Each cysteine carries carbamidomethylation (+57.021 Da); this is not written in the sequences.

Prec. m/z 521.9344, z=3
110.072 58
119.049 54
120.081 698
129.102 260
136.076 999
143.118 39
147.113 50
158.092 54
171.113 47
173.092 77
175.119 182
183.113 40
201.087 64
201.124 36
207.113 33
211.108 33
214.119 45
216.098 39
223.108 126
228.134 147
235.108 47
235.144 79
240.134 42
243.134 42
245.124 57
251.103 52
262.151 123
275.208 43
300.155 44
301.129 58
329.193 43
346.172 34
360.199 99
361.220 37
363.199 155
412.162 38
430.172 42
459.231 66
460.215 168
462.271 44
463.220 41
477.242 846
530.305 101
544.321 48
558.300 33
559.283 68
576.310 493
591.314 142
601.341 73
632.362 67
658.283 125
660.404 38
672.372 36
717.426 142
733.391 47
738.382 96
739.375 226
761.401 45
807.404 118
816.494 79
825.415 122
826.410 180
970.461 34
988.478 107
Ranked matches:
- KYGLEFSYVNTSR (0.99)
Elemental formula: C71H106N18O22; Calculated mass: 1562.7729 Da; Bonds covered: 9 of 12; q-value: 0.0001; Organism: Acetivibrio thermocellus
Fragment annotation: 175.12 -> y1, 262.15 -> y2, 363.20 -> y3, 477.24 -> y4, 576.31 -> y5, 739.38 -> y6, 826.41 -> y7, 462.27 -> b4, 591.31 -> b5, 738.38 -> b6, 825.42 -> b7, 988.48 -> b8, 158.09 -> y1-NH3, 245.12 -> y2-NH3, 346.17 -> y3-NH3, 459.23 -> y4-H2O, 460.22 -> y4-NH3, 558.30 -> y5-H2O, 559.28 -> y5-NH3, 807.40 -> b7-H2O, 970.46 -> b8-H2O, 143.12 -> internal GL-CO, 171.11 -> internal GL, 207.11 -> internal FS-CO, 214.12 -> internal VN, 216.10 -> internal NT, 223.11 -> internal SY-CO, 235.11 -> internal FS, 243.13 -> internal LE, 251.10 -> internal SY, 300.16 -> internal GLE, 463.22 -> internal YGLE, 120.08 -> imm(F), 136.08 -> imm(Y)

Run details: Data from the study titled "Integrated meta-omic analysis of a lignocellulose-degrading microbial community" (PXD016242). Sample details: organism: SEM1b microbial consortium (Ruminiclostridium thermocellum, Coprothermobacter proteolyticus, Methanothermobacter thermautotrophicus and others); material: cells from culture; medium: spruce cellulose medium; time: 23 h. Cleaved with trypsin. Instrument: Q Exactive (fragmentation by HCD).